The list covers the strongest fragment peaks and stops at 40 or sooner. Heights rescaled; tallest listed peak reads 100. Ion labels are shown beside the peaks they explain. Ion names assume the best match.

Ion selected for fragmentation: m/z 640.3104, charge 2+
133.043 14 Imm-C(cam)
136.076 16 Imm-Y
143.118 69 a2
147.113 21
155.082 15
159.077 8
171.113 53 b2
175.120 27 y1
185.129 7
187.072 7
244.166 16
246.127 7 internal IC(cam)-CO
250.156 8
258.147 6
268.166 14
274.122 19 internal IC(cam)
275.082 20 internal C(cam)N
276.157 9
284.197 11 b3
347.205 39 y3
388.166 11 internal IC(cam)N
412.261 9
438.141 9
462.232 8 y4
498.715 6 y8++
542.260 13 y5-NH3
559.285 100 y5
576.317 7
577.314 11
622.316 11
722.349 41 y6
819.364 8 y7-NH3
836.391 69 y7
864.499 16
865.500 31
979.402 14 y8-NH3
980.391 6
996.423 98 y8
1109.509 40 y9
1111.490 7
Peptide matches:
- AVIC(cam)NYPDTAR	very strong
Chemical formula: C54H86N16O18S
Monoisotopic mass: 1278.6027 Da
Precursor mass error: +2.8 ppm
Matched intensity: 76%
Cleavages seen: 8 of 10
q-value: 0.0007
Measured neutral mass: 1278.606 Da

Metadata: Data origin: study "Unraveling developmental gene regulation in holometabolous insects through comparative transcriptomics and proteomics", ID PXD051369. Source organism: Bombyx mori. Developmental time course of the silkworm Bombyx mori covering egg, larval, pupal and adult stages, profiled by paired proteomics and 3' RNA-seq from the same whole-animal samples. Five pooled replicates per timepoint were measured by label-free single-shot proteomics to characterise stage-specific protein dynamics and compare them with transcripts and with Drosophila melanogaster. Sample conditions: material: whole animal; time: pupa, day 3 post-pupation; stage: pupa. Protease for the digest: trypsin. The instrument was Orbitrap Exploris 480, and the fragmentation method was HCD.